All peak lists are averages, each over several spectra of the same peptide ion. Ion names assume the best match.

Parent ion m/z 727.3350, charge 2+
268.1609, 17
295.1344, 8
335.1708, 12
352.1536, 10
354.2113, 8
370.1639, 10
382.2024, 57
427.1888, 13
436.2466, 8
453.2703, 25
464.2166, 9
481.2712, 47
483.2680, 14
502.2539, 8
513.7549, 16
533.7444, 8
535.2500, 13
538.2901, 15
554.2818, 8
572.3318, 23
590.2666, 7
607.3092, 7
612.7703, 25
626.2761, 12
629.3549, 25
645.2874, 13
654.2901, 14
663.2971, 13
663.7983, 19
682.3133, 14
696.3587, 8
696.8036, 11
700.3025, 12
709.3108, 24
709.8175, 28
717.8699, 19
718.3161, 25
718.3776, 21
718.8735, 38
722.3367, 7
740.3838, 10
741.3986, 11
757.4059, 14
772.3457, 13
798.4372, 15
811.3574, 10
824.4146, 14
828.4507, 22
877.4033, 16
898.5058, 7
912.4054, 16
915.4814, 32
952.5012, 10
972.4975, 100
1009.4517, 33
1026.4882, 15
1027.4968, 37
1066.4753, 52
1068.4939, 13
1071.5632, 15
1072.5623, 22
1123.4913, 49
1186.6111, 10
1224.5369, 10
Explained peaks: [(335.17, "y3+"), (370.16, "b5-H2O+"), (427.19, "b6-H2O+"), (464.22, "y4+"), (533.74, "y10++"), (535.25, "y5+"), (612.77, "y12++"), (654.29, "y13-H2O++"), (663.30, "y13++"), (663.80, "y13++ iso1"), (682.31, "y6+"), (718.32, "p-H2O++"), (772.35, "b9+"), (811.36, "y7+"), (912.41, "y8+"), (1009.45, "y9+"), (1066.48, "y10+"), (1123.49, "y11+"), (1224.54, "y12+")]
Suggested sequence: GATTGGPTEFAEMGK - high, 99%
PTMs: none | Chemical formula: C61H96N16O23S | Theoretical neutral mass: 1452.6555 Da | Share of listed intensity explained: 29% | Residues whose order the peaks leave open: G1-A2, M13-K15

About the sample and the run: This one is from Zea mays. Fragmentation was done with CID.